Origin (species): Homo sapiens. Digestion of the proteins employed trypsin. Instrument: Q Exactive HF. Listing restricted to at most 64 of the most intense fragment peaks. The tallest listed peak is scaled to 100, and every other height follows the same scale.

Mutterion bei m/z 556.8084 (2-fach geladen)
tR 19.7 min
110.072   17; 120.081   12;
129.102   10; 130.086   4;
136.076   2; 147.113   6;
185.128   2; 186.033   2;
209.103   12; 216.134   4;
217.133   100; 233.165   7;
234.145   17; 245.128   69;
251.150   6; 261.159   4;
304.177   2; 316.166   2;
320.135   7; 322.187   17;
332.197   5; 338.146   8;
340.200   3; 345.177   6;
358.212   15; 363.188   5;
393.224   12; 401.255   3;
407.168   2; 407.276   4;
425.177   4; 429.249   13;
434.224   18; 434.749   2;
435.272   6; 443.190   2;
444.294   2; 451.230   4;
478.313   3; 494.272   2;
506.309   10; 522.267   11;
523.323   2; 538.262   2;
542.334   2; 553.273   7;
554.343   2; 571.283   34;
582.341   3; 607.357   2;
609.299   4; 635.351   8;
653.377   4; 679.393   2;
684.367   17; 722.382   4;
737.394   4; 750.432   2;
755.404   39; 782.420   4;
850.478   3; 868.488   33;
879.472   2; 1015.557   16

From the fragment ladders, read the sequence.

A precursor at m/z 556.8084 with charge 2+ means a neutral mass of 1111.602 Da.

Reading from the C-terminal end, the y series starts at water plus a proton (19.018):
y1 147.113: +128.095 = K
y2 234.145: +87.032 = S
y3 363.188: +129.043 = E
y4 434.224: +71.036 = A
y5 571.283: +137.059 = H
y6 684.367: +113.084 = L/I
y7 755.404: +71.037 = A
y8 868.488: +113.084 = L/I
y9 1015.557: +147.069 = F
What is left from the last y ion to MH+: 97.05 = P

The b ions, taken from the N-terminus, build up from a proton (1.007):
b2 245.128: +244.121 = possibly F + P, or L/I + M
b3 358.212: +113.084 = L/I
b4 429.249: +71.037 = A
b5 542.334: +113.085 = L/I
b6 679.393: +137.059 = H
b7 750.432: +71.039 = A
b8 879.472: +129.040 = E
Last b ion to MH+ minus water: 215.13 = possibly K + S

The matching sequence is PFIAIHAESK, which has a calculated mass of 1111.603 Da. The steps do not tell L from I, so the letters chosen there are not shown by the ladders.

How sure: 99%
Assigned peaks: immonium H (110.072), immonium F (120.081), y1-18 (129.102), y1-17 (130.086), y1 (147.113), IA internal (185.128), HA internal (209.103), y2-18 (216.134), a2 (217.133), FI-28 internal (233.165), y2 (234.145), b2 (245.128), IH internal (251.150), FI internal (261.159), HAE-18 internal (320.135), AIH internal (322.187), FIA internal (332.197), HAE internal (338.146), b6^2 (340.200), y3-18 (345.177), b3 (358.212), y3 (363.188), AIHA internal (393.224), a4 (401.255), HAES internal (425.177), b4 (429.249), y4 (434.224), y8^2 (434.749), IAIH internal (435.272), IHAE internal (451.230), b5 (542.334), y5-18 (553.273), y5 (571.283), b6 (679.393), y6 (684.367), y7-18 (737.394), b7 (750.432), y7 (755.404), y8-18 (850.478), y8 (868.488), b8 (879.472), y9 (1015.557)